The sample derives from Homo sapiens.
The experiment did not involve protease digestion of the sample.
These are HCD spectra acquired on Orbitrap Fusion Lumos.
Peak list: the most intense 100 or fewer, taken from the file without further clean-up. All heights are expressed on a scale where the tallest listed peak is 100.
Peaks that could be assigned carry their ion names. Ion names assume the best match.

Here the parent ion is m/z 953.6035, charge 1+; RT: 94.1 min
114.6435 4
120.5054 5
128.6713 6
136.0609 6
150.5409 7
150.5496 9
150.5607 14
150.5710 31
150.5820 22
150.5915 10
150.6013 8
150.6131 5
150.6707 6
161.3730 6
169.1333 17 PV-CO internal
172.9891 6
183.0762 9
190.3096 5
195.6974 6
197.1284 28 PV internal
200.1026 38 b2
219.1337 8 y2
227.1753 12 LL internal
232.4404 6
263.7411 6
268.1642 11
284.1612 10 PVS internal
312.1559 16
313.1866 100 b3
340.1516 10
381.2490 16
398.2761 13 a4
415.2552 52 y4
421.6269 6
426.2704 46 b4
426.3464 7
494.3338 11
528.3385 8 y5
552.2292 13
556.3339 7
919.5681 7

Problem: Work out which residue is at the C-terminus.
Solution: The residue is leucine or isoleucine (L/I).

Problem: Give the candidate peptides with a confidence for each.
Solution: AQLLLPVSI - 99%

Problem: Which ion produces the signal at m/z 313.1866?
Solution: Identity of m/z 313.1866: b3 - the first 3 residues (AQL), charge 1+.